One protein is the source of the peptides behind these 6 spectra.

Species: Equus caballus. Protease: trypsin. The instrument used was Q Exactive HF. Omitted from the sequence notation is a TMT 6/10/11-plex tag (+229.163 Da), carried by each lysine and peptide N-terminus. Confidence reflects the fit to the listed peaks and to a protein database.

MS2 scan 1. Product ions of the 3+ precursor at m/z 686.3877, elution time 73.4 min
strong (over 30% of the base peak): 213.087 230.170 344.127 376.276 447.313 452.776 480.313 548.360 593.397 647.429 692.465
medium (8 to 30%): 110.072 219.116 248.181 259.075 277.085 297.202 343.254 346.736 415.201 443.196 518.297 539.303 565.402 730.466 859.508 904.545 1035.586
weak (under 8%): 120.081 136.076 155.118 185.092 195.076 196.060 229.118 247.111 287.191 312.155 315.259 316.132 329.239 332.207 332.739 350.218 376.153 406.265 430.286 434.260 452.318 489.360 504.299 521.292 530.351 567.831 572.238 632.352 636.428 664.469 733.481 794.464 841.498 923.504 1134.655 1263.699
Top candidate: IHIVPDMVEM[Oxidation]VTAK
Confidence in the match: very high, 99%
Labelled peaks: 110.072 imm H | 185.092 int. PD-CO | 213.087 int. PD | 219.116 int. M[Oxidation]V-CO | 229.118 int. VE | 230.170 tag ion | 247.111 int. M[Oxidation]V | 259.075 int. EM[Oxidation]-H2O | 277.085 int. EM[Oxidation] | 297.202 b3++ | 312.155 int. VPD | 315.259 a1 | 343.254 b1 | 344.127 int. PDM | 346.736 b4++ | 350.218 int. HIV | 376.153 int. VEM[Oxidation] | 376.276 y1 | 430.286 y2-NH3 | 443.196 int. VPDM | 447.313 y2 | 452.318 a2 | 452.776 b6++ | 480.313 b2 | 518.297 b7++ | 530.351 y3-H2O | 548.360 y3 | 565.402 a3 | 567.831 b8++ | 572.238 int. PDMVE | 593.397 b3 | 632.352 b9++ | 647.429 y4 | 664.469 a4 | 692.465 b4 | 730.466 y5-CH4SO | 794.464 y5 | 859.508 y6-CH4SO | 904.545 b6 | 923.504 y6 | 1035.586 b7 | 1134.655 b8 | 1263.699 b9

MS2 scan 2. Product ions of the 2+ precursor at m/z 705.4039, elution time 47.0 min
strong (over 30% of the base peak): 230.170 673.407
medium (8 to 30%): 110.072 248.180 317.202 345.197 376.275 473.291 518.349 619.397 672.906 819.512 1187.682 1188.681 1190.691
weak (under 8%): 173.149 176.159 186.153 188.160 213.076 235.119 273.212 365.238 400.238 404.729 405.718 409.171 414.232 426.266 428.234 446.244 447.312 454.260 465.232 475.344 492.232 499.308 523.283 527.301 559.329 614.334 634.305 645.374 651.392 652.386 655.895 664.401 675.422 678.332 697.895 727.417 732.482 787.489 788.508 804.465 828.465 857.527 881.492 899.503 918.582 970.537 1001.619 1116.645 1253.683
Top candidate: DM[Oxidation]VSITAAK
Confidence in the match: very high, 99%
Labelled peaks: 230.170 tag ion | 317.202 a1 | 345.197 b1 | 376.275 y1 | 428.234 b2-CH4SO | 447.312 y2 | 492.232 b2 | 518.349 y3 | 527.301 b3-CH4SO | 614.334 b4-CH4SO | 619.397 y4 | 673.407 parent-CH4SO++ | 678.332 b4 | 727.417 b5-CH4SO | 732.482 y5 | 819.512 y6 | 828.465 b6-CH4SO | 899.503 b7-CH4SO | 918.582 y7 | 970.537 b8-CH4SO | 1001.619 y8-CH4SO

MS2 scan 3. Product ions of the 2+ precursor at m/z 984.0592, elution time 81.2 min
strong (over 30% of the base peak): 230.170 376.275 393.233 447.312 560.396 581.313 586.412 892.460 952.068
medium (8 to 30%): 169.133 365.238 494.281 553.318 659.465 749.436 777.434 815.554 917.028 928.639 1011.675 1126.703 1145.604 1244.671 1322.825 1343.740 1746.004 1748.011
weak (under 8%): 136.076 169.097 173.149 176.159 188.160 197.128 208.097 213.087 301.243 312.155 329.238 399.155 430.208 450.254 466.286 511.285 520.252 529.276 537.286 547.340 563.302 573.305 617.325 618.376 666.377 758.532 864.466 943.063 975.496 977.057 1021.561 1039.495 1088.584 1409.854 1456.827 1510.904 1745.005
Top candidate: YTSPVDM[Oxidation]LGVVLAK
Confidence in the match: very high, 99%
Labelled peaks: 136.076 imm Y | 169.133 int. PV-CO | 197.128 int. PV | 230.170 tag ion | 312.155 int. PVD | 365.238 a1 | 376.275 y1 | 393.233 b1 | 447.312 y2 | 466.286 a2 | 494.281 b2 | 553.318 a3 | 560.396 y3 | 563.302 b3-H2O | 581.313 b3 | 659.465 y4 | 749.436 a5 | 758.532 y5 | 777.434 b5 | 815.554 y6 | 864.466 a6 | 892.460 b6 | 928.639 y7 | 952.068 parent-CH4SO++ | 975.496 b7-CH4SO | 1011.675 y8-CH4SO | 1039.495 b7 | 1088.584 b8-CH4SO | 1126.703 y9-CH4SO | 1145.604 b9-CH4SO | 1244.671 b10-CH4SO | 1322.825 y11-CH4SO | 1343.740 b11-CH4SO | 1409.854 y12-CH4SO | 1456.827 y12-NH3 | 1510.904 y13-CH4SO

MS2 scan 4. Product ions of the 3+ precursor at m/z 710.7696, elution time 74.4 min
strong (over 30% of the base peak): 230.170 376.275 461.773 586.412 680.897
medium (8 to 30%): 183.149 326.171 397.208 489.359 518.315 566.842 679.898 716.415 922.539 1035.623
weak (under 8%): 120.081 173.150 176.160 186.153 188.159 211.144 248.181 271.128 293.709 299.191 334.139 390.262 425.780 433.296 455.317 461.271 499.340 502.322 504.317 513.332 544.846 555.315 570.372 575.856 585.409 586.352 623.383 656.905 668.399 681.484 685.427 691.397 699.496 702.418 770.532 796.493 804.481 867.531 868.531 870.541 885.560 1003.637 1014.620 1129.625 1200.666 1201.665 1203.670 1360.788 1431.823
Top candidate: KGYDLPLDAIPIK
Confidence in the match: very high, 99%
Labelled peaks: 183.149 int. LP-CO | 211.144 int. LP | 230.170 tag ion | 293.709 y3++ | 326.171 int. DLP | 376.275 y1 | 397.208 int. PLDA | 461.773 b4++ | 489.359 y2 | 518.315 b5++ | 566.842 b6++ | 586.412 y3 | 623.383 b7++ | 680.897 b8++ | 681.484 y4-H2O | 699.496 y4 | 716.415 b9++ | 770.532 y5 | 868.531 y6-NH3 | 885.560 y6 | 922.539 b4 | 1035.623 b5 | 1360.788 b8 | 1431.823 b9

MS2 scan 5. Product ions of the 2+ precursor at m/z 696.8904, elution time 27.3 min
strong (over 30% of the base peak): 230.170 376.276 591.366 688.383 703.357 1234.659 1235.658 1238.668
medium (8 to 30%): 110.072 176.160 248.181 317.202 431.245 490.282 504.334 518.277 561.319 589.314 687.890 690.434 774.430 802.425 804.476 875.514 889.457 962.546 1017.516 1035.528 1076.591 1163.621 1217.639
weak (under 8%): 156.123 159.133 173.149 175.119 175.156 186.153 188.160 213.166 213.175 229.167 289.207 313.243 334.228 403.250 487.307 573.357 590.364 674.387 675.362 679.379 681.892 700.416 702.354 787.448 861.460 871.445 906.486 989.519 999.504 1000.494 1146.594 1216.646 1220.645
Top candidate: SNSANVSQK
Confidence in the match: very high, 99%
Labelled peaks: 230.170 tag ion | 289.207 a1 | 317.202 b1 | 376.276 y1 | 403.250 a2 | 431.245 b2 | 487.307 y2-NH3 | 490.282 a3 | 504.334 y2 | 518.277 b3 | 561.319 a4 | 573.357 y3-H2O | 589.314 b4 | 591.366 y3 | 675.362 a5 | 687.890 parent-H2O++ | 688.383 parent-NH3++ | 690.434 y4 | 703.357 b5 | 774.430 a6 | 787.448 y5-NH3 | 802.425 b6 | 804.476 y5 | 861.460 a7 | 871.445 b7-H2O | 875.514 y6 | 889.457 b7 | 962.546 y7 | 989.519 a8 | 999.504 b8-H2O | 1000.494 b8-NH3 | 1017.516 b8 | 1076.591 y8

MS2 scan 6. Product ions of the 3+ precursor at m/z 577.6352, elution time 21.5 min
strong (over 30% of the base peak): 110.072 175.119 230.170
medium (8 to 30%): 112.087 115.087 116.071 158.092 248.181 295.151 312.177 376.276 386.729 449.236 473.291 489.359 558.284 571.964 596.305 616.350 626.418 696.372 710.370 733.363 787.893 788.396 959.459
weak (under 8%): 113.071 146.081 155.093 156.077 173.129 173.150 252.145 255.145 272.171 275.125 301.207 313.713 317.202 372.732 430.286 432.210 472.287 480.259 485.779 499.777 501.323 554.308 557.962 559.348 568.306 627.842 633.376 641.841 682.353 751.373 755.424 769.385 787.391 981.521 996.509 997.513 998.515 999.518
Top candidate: SIADRPEHFHHR
Confidence in the match: very high, 99%
Labelled peaks: 110.072 imm H | 112.087 imm R-NH3 | 158.092 y1-NH3 | 175.119 y1 | 230.170 tag ion | 275.125 int. HH | 295.151 y2-NH3 | 312.177 y2 | 317.202 b1 | 386.729 b5++ | 430.286 b2 | 432.210 y3-NH3 | 449.236 y3 | 499.777 b7++ | 501.323 b3 | 558.284 y8++ | 568.306 b8++ | 571.964 parent-NH3+++ | 596.305 y4 | 616.350 b4 | 641.841 b9++ | 710.370 b10++ | 733.363 y5 | 755.424 b5-NH3 | 959.459 y7 | 981.521 b7-NH3

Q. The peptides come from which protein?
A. Nebulin (NEB, F6U1P4).